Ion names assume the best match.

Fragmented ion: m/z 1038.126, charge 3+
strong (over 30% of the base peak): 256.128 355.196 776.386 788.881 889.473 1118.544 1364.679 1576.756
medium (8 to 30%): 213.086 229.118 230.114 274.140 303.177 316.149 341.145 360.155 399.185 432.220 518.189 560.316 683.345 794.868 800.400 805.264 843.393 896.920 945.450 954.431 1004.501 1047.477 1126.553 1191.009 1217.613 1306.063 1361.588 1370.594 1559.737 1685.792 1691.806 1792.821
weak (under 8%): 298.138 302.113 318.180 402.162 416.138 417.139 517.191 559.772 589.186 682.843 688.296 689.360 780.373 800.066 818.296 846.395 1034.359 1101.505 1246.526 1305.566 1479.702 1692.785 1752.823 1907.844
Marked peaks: 303.177 -> y2 +QR; 432.220 -> y3 +E; 560.316 -> y4 +K; 689.360 -> y5 +E; 776.386 -> y6 +S; 889.473 -> y7 +I; 1004.501 -> y8 +D; 1118.544 -> y9 +N; 559.772 -> y9(2+); 1217.613 -> y10 +V; 1364.679 -> y11 +F; 682.843 -> y11(2+); 1479.702 -> y12 +D; 1576.756 -> y13 +P; 788.881 -> y13(2+); 846.395 -> y14(2+) +D; 1792.821 -> y15 +T; 896.920 -> y15(2+); 1907.844 -> y16 +D; 954.431 -> y16(2+); 1047.477 -> y17(2+) +W; 1191.009 -> y20(2+) +GDD; 1305.566 -> y22(2+) +TQ; 274.140 -> b3 +SVS; 1101.505 -> y9-NH3; 1559.737 -> y13-NH3; 780.373 -> y13-NH3(2+); 1246.526 -> y21-NH3(2+); 256.128 -> b3-H2O; 355.196 -> b4-H2O; 213.086 -> internal DP; 229.118 -> internal VE; 230.114 -> internal TQ; 298.138 -> internal SVE-H2O; 302.113 -> internal DW; 316.149 -> internal SVE; 360.155 -> internal PDF; 402.162 -> internal TQGD; 416.138 -> internal QGDD; 417.139 -> internal DDW; 518.189 -> internal DWDT; 688.296 -> internal PDFVND; 683.345 -> y11(2+) M+1; 1306.063 -> y22(2+) M+1
Candidates: {"SVSVETQGDDWDTDPDFVNDISEKEQR picked at isotope +1": 0.90}
Modifications: none
Elemental formula: C130H195N35O54
Bond coverage: 19 of 26
From protein: Hematopoietic lineage cell-specific protein (HCLS1, P14317)
Protein positions: 11-37
Precursor neutral mass: 3111.356 Da (M+1 peak)

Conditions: The sample originates from Homo sapiens. Sample details: clinical group: rheumatoid arthritis; material: CD4+ T cells; treatment: tocilizumab; time: 4 months; method: LC-MS/MS Q Exactive. Fragmentation type: HCD.